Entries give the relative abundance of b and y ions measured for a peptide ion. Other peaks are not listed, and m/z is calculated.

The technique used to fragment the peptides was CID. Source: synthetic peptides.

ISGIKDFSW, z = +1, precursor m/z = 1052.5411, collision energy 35
371.229 7 b4
499.324 8 b5
614.351 22 b6
682.320 43 y5
761.419 77 b7
795.404 10 y6
848.451 100 b8
852.425 34 y7
939.457 10 y8

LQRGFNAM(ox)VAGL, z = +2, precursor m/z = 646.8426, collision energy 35
189.123 2 y2
242.150 9 b2
260.160 12 y3
359.229 14 y4
394.214 2 b7++
398.251 15 b3
455.272 6 b4
467.732 15 b8++
506.264 19 y5
517.266 95 b9++
526.271 5 y10++
552.785 100 b10++
577.301 16 y6
581.295 86 b11++
590.301 19 y11++
602.341 28 b5
691.344 9 y7
716.384 27 b6
787.421 32 b7
838.413 3 y8
895.434 8 y9
934.456 44 b8
1033.525 69 b9
1051.535 17 y10
1104.562 10 b10
1161.583 3 b11

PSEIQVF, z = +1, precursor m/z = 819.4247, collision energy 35
314.135 8 b3
393.213 3 y3
427.219 13 b4
506.297 4 y4
555.277 32 b5
654.346 100 b6
722.372 1 y6

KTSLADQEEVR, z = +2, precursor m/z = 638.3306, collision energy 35
230.150 6 b2
274.187 50 y2
372.698 4 b7++
403.230 12 y3
430.266 5 b4
480.243 6 y8++
501.303 13 b5
523.759 4 y9++
532.273 14 y4
551.275 5 b10++
574.283 13 y10++
616.330 86 b6
660.331 77 y5
744.389 4 b7
775.358 65 y6
846.395 88 y7
873.431 13 b8
959.479 23 y8
1002.474 63 b9
1046.511 100 y9
1101.542 13 b10
1147.559 97 y10

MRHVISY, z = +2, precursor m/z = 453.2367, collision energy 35
182.081 22 y1
262.642 3 b4++
269.113 72 y2
288.149 5 b2
319.184 14 b5++
362.700 61 b6++
382.197 7 y3
425.208 8 b3
524.276 34 b4
618.325 5 y5
637.360 100 b5
724.392 10 b6

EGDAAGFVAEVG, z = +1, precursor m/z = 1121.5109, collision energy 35
648.262 4 b7
678.346 1 y7
747.331 14 b8
749.383 1 y8
818.368 10 b9
947.411 37 b10
1046.479 100 b11